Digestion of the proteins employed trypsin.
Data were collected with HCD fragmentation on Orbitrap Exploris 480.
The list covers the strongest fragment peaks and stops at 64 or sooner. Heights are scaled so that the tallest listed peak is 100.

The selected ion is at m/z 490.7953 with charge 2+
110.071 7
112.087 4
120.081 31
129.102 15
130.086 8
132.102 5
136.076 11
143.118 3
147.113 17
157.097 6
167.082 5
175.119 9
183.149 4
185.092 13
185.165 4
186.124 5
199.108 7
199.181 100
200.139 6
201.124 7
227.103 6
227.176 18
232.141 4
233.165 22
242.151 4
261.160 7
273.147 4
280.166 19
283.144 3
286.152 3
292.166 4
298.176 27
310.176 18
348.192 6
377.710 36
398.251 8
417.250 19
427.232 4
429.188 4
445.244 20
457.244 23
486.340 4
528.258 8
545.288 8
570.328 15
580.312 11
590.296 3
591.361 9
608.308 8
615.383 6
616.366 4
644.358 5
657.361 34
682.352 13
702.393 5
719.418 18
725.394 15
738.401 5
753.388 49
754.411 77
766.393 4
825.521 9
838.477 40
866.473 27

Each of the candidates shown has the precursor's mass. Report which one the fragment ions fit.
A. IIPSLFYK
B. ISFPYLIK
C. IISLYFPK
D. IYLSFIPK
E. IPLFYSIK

(A)
The number of matched b and y ions is 8 for A, 5 for B, 4 for C, 2 for D and 2 for E.

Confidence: almost certain, 99%
Fragment annotation:
120.08  imm F
129.10  y1-H2O+
130.09  y1-NH3+
136.08  imm Y
147.11  y1+
157.10  internal-PS-CO
167.08  internal-PS-H2O
185.09  internal-PS
199.18  a2+
201.12  internal-SL
227.18  b2+
233.17  internal-LF-CO
261.16  internal-LF
280.17  internal-IPS-H2O
292.17  y2-H2O+
298.18  internal-IPS
310.18  y2+
348.19  internal-SLF
377.71  y6++
445.24  internal-PSLF
457.24  y3+
570.33  y4+
608.31  internal-PSLFY
657.36  y5+
754.41  y6+